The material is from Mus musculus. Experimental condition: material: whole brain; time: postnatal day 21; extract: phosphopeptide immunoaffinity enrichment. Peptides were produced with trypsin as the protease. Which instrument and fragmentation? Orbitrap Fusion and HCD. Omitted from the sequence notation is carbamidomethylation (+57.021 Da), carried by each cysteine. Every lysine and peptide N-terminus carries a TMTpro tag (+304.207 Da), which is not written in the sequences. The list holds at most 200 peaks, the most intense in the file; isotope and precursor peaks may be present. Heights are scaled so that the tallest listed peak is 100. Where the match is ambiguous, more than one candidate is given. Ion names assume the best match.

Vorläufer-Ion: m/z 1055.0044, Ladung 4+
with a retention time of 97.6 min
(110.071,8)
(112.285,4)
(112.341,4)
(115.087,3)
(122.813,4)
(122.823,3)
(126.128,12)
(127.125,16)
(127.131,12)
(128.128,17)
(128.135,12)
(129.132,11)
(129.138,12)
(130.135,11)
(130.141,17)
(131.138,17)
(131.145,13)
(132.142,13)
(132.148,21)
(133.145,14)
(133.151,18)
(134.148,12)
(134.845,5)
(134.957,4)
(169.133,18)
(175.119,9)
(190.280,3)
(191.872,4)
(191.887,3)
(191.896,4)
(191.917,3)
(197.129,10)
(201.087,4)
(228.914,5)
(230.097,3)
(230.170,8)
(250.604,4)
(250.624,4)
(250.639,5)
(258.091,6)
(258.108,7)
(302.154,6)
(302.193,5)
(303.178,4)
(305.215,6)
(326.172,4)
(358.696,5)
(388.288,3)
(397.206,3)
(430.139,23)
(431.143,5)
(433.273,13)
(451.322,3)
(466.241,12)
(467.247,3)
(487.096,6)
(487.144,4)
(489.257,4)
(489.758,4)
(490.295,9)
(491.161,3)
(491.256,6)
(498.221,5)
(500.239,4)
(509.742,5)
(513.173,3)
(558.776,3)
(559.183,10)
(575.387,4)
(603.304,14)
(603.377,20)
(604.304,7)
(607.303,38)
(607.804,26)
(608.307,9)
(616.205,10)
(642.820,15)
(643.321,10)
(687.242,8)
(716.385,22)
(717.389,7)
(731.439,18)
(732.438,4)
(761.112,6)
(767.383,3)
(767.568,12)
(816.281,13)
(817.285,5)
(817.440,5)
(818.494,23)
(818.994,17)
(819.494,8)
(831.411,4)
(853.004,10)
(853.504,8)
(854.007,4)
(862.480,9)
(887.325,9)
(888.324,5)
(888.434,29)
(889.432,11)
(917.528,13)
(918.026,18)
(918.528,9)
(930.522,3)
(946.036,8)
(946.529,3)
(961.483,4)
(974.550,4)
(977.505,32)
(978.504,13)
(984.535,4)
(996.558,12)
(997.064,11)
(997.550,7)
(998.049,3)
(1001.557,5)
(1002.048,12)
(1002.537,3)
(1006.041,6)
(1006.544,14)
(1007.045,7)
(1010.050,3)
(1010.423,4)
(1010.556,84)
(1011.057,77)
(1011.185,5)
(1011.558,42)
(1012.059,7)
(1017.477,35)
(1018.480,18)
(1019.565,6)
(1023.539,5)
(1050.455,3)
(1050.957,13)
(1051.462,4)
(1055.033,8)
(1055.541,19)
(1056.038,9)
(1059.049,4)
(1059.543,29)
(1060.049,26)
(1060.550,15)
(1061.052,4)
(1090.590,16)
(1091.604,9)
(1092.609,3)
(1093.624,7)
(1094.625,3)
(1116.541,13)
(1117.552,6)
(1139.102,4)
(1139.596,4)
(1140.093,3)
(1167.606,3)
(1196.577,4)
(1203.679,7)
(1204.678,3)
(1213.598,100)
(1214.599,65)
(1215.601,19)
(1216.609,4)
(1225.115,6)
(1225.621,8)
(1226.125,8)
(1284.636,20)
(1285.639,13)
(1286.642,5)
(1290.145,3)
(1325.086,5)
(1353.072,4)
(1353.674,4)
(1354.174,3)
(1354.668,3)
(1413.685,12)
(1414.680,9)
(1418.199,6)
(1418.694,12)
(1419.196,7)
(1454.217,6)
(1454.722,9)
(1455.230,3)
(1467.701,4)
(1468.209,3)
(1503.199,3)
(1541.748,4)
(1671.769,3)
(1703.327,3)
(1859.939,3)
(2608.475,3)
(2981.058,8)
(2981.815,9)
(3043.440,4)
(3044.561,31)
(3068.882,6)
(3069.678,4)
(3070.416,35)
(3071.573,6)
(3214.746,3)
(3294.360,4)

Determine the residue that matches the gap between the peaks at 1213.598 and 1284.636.
The gap is 71.038, which matches alanine (A), residue mass 71.037.

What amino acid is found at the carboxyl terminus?
The residue is arginine (R).

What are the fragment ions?
1213.598 y_10
1010.556 b_13-H3PO4++
1011.057 b_13-H3PO4++ isotope
1214.599 y_10 isotope
1011.558 b_13-H3PO4++ 2nd isotope
607.303 y_10++
1017.477 y_8
977.505 b_6
1059.543 b_13++
888.434 y_7
1060.049 b_13++ isotope
607.804 y_10++ isotope
430.139 internal PCGD
818.494 b_9++
716.385 y_5
132.148 tag reporter
1284.636 y_11
603.377 b_3
1215.601 y_10 2nd isotope
731.439 b_4
133.151 tag reporter
169.133 internal PV-CO
1018.480 y_8 isotope
918.026 b_11-H3PO4++ isotope
130.141 tag reporter
128.128 tag reporter
131.138 tag reporter
818.994 b_9++ isotope
127.125 tag reporter
1090.590 b_7
642.820 y_11++
1060.550 b_13++ 2nd isotope
133.145 tag reporter
603.304 y_4
978.504 b_6 isotope
131.145 tag reporter
132.142 tag reporter
433.273 b_1
1116.541 y_9
917.528 b_11-H3PO4++
1285.639 y_11 isotope
466.241 y_3
129.138 tag reporter
1418.694 b_21-H3PO4++ isotope
1413.685 y_12
127.131 tag reporter
126.128 tag reporter
128.135 tag reporter
134.148 tag reporter
129.132 tag reporter
130.135 tag reporter
889.432 y_7 isotope
559.183 internal PCGDE
197.129 internal PV
643.321 y_11++ isotope
616.205 internal PCGDEG
853.004 b_10-H3PO4++
608.307 y_10++ 2nd isotope
918.528 b_11-H3PO4++ 2nd isotope
862.480 b_5
1414.680 y_12 isotope
175.119 y_1
490.295 b_2
853.504 b_10-H3PO4++ isotope
1226.125 b_17-H3PO4++ 2nd isotope
1225.621 b_17-H3PO4++ isotope
946.036 b_12-H3PO4++
110.071 imm H
819.494 b_9++ 2nd isotope
1419.196 b_21-H3PO4++ 2nd isotope
717.389 y_5 isotope
1012.059 b_13-H3PO4++ 3rd isotope
604.304 y_4 isotope
258.108 internal EGA
1203.679 b_8
258.091 internal PC
1117.552 y_9 isotope
302.154 y_4++
1225.115 b_17-H3PO4++
1418.199 b_21-H3PO4++
305.215 intact tag
431.143 internal PCGD isotope
358.696 y_5++
1286.642 y_11 2nd isotope
498.221 internal PVEGD
303.178 y_2
1541.748 y_14
500.239 y_8-H2O++
732.438 b_4 isotope
1061.052 b_13++ 3rd isotope
201.087 internal AE
854.007 b_10-H3PO4++ 2nd isotope
1216.609 y_10 3rd isotope
1139.596 b_15-H3PO4++ isotope
1353.674 b_20-H3PO4++
1196.577 y_10-NH3
1139.102 b_15-H3PO4++
831.411 y_6
575.387 a_3
326.172 internal PVE
1467.701 y_13-NH3
558.776 y_9++
467.247 y_3 isotope
1140.093 b_15-H3PO4++ 2nd isotope
397.206 internal EAPV
1050.455 y_19++
1167.606 b_16-H3PO4++
1204.678 b_8 isotope
1354.668 b_20-H3PO4++ 2nd isotope
230.097 internal PC-CO
946.529 b_12-H3PO4++ isotope
1354.174 b_20-H3PO4++ isotope

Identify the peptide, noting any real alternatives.
QGLQMDILKS[Phospho]EGEPCGDEGAEAPVEGDIHYQR
Conf.: very high, 99%

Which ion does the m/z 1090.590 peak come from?
The peak at m/z 1090.590 is b_7: the first 7 residues (QGLQMDI), charge 1+.